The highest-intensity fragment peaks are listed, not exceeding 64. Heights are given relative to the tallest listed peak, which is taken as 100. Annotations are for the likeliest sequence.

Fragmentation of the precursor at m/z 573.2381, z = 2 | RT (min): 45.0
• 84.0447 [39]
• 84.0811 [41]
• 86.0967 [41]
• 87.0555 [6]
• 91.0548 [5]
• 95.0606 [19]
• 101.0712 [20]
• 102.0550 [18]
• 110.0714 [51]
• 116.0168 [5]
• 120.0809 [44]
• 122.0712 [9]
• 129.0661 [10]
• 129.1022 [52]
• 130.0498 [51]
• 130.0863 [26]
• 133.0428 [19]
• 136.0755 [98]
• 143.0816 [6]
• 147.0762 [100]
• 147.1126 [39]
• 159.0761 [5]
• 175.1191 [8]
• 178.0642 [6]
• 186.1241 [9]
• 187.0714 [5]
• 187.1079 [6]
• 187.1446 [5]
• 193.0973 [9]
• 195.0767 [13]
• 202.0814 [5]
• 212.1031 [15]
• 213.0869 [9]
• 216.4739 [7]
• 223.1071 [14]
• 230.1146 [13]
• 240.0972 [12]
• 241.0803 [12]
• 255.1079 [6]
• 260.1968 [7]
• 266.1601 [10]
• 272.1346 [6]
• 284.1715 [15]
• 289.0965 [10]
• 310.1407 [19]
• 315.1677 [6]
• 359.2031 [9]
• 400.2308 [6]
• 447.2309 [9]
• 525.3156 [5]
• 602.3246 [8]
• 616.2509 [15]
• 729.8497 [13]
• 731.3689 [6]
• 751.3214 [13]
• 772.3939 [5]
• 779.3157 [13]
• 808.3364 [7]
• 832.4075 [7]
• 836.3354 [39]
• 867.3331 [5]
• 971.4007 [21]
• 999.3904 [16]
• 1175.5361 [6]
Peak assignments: 147.0762: y(1), 310.1407: y(2), 272.1346: b(2), 616.2509: b(5), 779.3157: b(6), 836.3354: b(7), 999.3904: b(8), 129.0661: y(1)-18, 130.0498: y(1)-17, 255.1079: b(2)-17, 751.3214: a(6), 808.3364: a(7), 971.4007: a(8), 84.0447: imm Q-17, 101.0712: imm Q, 133.0428: imm C(cam), 136.0755: imm Y
Peptide: DRSPC(cam)YGYQ
Match confidence: 98%
Monoisotopic mass: 1144.4608 Da; Mass error: +0.8 ppm; Backbone bonds with an ion: 5 of 8; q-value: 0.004; Organism: Homo sapiens

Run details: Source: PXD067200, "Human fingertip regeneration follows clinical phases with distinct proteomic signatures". The sample analysed here came from Homo sapiens. Conditions of this sample: material: wound fluid; clinical group: fingertip amputation wound; treatment: silicone finger cap. The peptides result from digestion with trypsin. The data come from Q Exactive HF.